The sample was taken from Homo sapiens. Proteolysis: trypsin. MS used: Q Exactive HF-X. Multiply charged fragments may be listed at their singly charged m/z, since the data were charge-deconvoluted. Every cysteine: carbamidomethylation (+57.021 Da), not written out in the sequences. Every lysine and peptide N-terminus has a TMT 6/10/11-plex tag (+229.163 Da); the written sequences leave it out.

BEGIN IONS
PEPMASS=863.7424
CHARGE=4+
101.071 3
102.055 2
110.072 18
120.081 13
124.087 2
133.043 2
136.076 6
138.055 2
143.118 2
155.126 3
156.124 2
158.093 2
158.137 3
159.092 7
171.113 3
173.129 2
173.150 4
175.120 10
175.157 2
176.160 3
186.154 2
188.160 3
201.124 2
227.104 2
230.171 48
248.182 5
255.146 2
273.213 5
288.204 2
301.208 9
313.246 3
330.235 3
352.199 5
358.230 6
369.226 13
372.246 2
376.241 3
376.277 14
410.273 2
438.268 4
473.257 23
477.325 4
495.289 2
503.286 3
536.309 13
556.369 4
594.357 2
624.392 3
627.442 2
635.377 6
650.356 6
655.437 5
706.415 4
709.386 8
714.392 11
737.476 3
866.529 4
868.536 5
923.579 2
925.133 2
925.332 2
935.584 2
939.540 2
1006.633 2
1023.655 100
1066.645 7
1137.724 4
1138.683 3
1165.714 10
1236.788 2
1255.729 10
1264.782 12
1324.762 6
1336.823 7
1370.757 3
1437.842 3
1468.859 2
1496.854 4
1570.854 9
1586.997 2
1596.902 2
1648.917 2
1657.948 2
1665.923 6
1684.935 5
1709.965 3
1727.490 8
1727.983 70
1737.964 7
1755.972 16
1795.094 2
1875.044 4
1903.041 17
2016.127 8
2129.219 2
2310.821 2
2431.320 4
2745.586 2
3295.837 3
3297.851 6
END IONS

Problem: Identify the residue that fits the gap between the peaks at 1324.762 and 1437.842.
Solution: Delta = 113.080; match: leucine or isoleucine (L/I) (residue mass 113.084).

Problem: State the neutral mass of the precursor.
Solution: 3450.940 Da, i.e. (m/z − 1.00728) × 4.

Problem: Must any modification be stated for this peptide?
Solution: No, none.

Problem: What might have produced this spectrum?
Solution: AHGVDKVVACTSAFLLWDPTKVPPR 99%

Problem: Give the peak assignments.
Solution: y1+ at 175.120, y3+ at 369.226, y7+ at 1023.655, y8+ at 1138.683, y9+ at 1324.762, y10+ at 1437.842, b1+ at 301.208, b2+ at 438.268, b3+ at 495.289, b4+ at 594.357, b5+ at 709.386, b6+ at 1066.645, b7+ at 1165.714, b8+ at 1264.782, b11+ at 1596.902, y1-NH3+ at 158.093, y2-NH3+ at 255.146, y3-NH3+ at 352.199, y7-NH3+ at 1006.633, b12-H2O+ at 1665.923, a1+ at 273.213, a2+ at 410.273, a7+ at 1137.724, a8+ at 1236.788, PTK internal at 556.369, KVVA internal at 627.442, PTKV internal at 655.437, immonium H at 110.072, immonium F at 120.081, immonium C(cam) at 133.043, immonium W at 159.092, intact tag at 230.171

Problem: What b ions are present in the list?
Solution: b1, b2, b3, b4, b5, b6, b7, b8 and b11.

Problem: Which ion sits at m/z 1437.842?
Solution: What appears at m/z 1437.842 is y10+, namely the last 10 residues (LWDPTKVPPR), charge 1+.

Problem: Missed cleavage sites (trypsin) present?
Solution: 2; cleavage was missed after K6 and K21.